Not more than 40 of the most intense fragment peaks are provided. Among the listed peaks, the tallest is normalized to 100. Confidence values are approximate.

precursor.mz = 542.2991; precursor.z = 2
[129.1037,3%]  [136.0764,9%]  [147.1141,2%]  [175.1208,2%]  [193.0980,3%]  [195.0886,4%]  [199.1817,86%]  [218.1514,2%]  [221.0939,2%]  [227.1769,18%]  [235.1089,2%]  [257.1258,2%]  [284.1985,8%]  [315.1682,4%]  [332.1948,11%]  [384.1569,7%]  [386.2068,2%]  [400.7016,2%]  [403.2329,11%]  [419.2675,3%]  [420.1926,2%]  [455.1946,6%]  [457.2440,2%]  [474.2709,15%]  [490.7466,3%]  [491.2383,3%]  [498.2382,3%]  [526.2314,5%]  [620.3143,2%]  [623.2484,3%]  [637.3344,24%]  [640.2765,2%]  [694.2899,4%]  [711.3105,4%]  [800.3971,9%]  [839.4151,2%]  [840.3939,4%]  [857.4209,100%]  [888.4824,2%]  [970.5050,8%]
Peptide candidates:
1. LIGYYAANAK, 99%
Error: +7.0 ppm | Share of listed intensity explained: 89% | From protein: Sulfite reductase, assimilatory-type (C3Y92_10065, A0A4V0YQU8) | Residues: 188-197
Ion assignments: {"129.1037": "y1-H2O", "136.0764": "Imm-Y", "147.1141": "y1", "193.0980": "GY-CO internal", "199.1817": "a2", "218.1514": "y2", "221.0939": "GY internal", "227.1769": "b2", "235.1089": "YA internal", "257.1258": "AAN internal", "284.1985": "b3", "315.1682": "y3-NH3", "332.1948": "y3", "384.1569": "GYY internal", "386.2068": "y4-NH3", "400.7016": "y7++", "403.2329": "y4", "420.1926": "YAAN internal", "455.1946": "GYYA internal", "457.2440": "y5-NH3", "474.2709": "y5", "637.3344": "y6", "800.3971": "y7", "840.3939": "y8-NH3", "857.4209": "y8", "970.5050": "y9"}

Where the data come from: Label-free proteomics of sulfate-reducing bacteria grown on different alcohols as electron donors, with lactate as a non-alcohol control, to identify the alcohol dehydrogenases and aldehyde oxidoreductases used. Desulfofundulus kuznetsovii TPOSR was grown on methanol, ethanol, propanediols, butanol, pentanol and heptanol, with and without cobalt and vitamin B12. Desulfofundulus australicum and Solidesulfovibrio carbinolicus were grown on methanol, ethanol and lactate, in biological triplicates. Experimental condition: material: cells; genotype: wild type; treatment: electron donor: ethanol; dose: 20 mM; medium: sulfate basal medium with cobalt and vitamin B12; time: mid-exponential phase. The enzyme used for digestion was trypsin. Instrument: Orbitrap Exploris 480, HCD.